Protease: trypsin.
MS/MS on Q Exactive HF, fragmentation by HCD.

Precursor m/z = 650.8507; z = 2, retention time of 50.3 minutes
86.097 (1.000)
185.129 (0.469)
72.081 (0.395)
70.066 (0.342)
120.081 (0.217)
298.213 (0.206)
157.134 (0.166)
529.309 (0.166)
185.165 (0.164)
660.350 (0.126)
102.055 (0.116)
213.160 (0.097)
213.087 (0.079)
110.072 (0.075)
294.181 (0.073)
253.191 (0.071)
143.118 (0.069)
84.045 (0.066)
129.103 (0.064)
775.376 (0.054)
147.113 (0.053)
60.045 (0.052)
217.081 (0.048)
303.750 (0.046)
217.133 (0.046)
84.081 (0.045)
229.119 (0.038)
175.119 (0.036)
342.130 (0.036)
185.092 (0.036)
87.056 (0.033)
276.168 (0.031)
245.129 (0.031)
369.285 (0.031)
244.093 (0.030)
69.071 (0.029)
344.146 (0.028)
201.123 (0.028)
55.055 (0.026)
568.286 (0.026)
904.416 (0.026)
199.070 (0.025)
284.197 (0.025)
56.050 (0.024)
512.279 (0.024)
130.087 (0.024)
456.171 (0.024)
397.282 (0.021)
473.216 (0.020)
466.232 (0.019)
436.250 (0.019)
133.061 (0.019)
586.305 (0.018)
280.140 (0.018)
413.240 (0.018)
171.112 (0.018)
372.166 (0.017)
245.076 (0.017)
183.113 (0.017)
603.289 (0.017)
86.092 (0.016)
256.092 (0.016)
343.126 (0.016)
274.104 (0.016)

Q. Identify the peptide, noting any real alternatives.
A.
1. IAIVEDMPGVTR - 99%

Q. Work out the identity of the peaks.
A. 70.066 = Imm-P, 72.081 = Imm-V, 84.045 = Imm-E-H2O, 86.097 = Imm-L/I, 102.055 = Imm-E, 157.134 = a2, 175.119 = y1, 183.113 = int(VT-H2O), 185.129 = b2, 185.165 = int(IV-CO), 201.123 = int(VT), 213.160 = int(IV), 217.081 = int(ED-CO), 229.119 = int(VE), 245.076 = int(ED), 276.168 = y2, 284.197 = int(AIV), 298.213 = b3, 344.146 = int(VED), 369.285 = a4, 397.282 = b4, 413.240 = int(AIVE), 512.279 = y5-NH3, 529.309 = y5, 660.350 = y6, 775.376 = y7, 904.416 = y8

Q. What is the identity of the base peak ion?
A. Ion Imm-L/I is the peak at m/z 86.097: the immonium ion of leucine or isoleucine.

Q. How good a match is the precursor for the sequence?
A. Since the calculated m/z is 650.8501, the error works out to +0.9 ppm.

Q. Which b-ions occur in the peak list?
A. b2, b3 and b4.